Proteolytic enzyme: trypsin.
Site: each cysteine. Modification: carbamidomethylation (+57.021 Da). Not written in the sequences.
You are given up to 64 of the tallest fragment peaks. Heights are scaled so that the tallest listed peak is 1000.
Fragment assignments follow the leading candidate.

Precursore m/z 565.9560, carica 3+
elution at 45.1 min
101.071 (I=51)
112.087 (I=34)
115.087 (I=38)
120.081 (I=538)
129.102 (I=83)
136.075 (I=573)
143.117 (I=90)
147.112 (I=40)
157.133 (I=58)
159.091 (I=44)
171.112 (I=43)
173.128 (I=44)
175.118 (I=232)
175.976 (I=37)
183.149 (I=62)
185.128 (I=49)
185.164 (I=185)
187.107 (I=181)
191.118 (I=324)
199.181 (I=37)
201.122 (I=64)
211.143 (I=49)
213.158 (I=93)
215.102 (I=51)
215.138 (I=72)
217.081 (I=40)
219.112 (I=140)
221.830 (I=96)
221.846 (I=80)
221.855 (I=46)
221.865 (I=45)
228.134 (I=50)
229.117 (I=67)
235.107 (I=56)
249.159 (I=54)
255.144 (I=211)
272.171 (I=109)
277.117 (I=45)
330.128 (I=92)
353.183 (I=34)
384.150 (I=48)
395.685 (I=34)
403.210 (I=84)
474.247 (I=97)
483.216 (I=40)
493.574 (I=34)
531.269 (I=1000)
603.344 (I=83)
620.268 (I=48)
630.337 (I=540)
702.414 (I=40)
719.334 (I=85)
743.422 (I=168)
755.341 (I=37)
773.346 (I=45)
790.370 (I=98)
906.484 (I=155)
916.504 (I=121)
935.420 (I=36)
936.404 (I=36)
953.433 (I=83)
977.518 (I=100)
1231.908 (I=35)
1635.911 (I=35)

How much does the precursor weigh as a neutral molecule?
1694.846 Da. Working: subtract the proton mass 1.00728 from the m/z, then multiply by 3.

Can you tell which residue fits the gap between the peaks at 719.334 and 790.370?
Peak-to-peak difference 71.036; matches alanine (A), residue mass 71.037.

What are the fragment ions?
175.118	y1
272.171	y2
403.210	y3
474.247	y4
531.269	y5
630.337	y6
743.422	y7
906.484	y8
977.518	y9
219.112	b2
620.268	b6
719.334	b7
790.370	b8
953.433	b9
255.144	y2-NH3
229.117	y4-NH3²⁺
773.346	b8-NH3
935.420	b9-H2O
936.404	b9-NH3
191.118	a2
143.117	internal VA-CO
171.112	internal VA
185.164	internal LV-CO
213.158	internal LV
228.134	internal VGA
235.107	internal AY
277.117	internal FE
112.087	imm R-NH3
120.081	imm F
136.075	imm Y

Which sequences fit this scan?
1) AFEGTNVAYLVGAMPR [confident, 99%]

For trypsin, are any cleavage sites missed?
Missed cleavages: none.

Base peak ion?
For m/z 531.269, the assignment is y5: the last 5 residues (GAMPR), charge 1+.

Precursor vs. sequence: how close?
The theoretical m/z is 565.9556, which gives an error of +0.7 ppm.